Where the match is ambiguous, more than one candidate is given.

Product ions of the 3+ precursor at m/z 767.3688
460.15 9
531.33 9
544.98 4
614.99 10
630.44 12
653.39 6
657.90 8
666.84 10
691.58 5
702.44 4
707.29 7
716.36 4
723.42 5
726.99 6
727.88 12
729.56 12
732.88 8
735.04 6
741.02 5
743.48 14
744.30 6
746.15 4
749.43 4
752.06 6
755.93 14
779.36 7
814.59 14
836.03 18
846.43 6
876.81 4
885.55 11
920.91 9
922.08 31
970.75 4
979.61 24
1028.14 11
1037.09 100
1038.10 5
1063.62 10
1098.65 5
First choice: NIDDGTS[Formyl]DRPYSHALVAGIDR
Conf.: 55%
Alternatives: NIDDGT[Formyl]SDRPYSHALVAGIDR - 30%; other - 15%
The fragments leave the site open.
Taxon: Homo sapiens; Neutral mass: 2299.085 Da
Peak annotations (best match): 460.15 [y(4)], 531.33 [y(5)], 630.44 [y(6)], 727.88 [y(13)²⁺], 729.56 [y(20)³⁺], 743.48 [y(7)], 744.30 [y(7) 13C], 779.36 [b(14)²⁺], 814.59 [y(8)], 836.03 [b(15)²⁺], 846.43 [b(8)], 885.55 [b(16)²⁺], 920.91 [b(17)²⁺], 922.08 [y(17)²⁺], 979.61 [y(18)²⁺], 1028.14 [y(19)-H2O²⁺], 1037.09 [y(19)²⁺], 1063.62 [b(20)²⁺]

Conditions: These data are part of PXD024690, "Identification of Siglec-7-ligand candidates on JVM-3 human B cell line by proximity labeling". Source species: Homo sapiens. Proximity labeling was used to identify Siglec-7 counterreceptor proteins on the chronic lymphocytic leukemia B cell line JVM-3. Cells were labeled with peroxidase-complexed wild-type Siglec-7-Fc or the binding-deficient Siglec-7(R124A)-Fc control, and biotinylated proteins were captured and identified by LC-MS/MS. The protease used was trypsin. The peptide ions were fragmented by CID; the mass spectrometer was LTQ Orbitrap Elite. Low-resolution MS/MS; allow 0.5 m/z on fragment masses.